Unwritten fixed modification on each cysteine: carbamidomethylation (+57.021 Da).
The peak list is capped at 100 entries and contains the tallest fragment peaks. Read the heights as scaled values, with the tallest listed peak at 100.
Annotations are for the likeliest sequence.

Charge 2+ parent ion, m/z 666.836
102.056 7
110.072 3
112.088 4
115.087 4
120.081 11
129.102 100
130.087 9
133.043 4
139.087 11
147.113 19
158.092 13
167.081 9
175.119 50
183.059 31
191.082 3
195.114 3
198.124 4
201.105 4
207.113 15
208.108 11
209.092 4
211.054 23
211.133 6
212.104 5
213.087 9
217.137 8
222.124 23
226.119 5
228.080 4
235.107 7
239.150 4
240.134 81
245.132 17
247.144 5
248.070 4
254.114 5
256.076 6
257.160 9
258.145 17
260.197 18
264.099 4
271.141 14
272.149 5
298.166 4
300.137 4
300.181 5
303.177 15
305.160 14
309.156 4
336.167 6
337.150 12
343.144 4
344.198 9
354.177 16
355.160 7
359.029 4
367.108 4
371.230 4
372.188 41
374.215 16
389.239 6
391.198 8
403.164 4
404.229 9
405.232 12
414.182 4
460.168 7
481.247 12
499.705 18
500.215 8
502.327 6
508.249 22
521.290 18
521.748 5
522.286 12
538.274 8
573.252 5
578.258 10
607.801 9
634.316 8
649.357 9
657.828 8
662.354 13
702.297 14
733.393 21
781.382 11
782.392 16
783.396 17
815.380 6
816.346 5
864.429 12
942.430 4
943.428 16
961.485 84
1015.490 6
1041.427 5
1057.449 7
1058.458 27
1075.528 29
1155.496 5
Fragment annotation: 147.113 y1 +K, 260.197 y2 +L, 389.239 y3 +E, 502.327 y4 +I, 662.354 y5 +C, 733.393 y6 +A, 864.429 y7 +M, 961.485 y8 +P, 481.247 y8++, 1075.528 y9 +N, 258.145 b2 +EK, 372.188 b3 +N, 336.167 b6++ +PMA, 129.102 y1-H2O, 130.087 y1-NH3, 371.230 y3-H2O, 240.134 b2-H2O, 354.177 b3-H2O, 355.160 b3-NH3, 102.056 a1, 657.828 parent-H2O++, 300.137 int PMA, 343.144 int NPM, 403.164 int CIE, 414.182 int NPMA, 460.168 int PMAC, 573.252 int PMACI, 702.297 int PMACIE, 133.043 imm. C(cam)
Putative peptide: EKNPMACIELK
Confidence in the match: 99%
Theoretical neutral mass: 1331.6577 Da; Matched intensity: 44%; Bond coverage: 9 of 10; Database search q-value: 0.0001; Measured neutral mass: 1331.657 Da; Order not shown by the fragments: E1-K2

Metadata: Material from Myxococcus xanthus DK 1622 was analysed. Sample conditions: strain: DK1622 derivative. Digestion of the proteins employed trypsin. Source instrument: Q Exactive.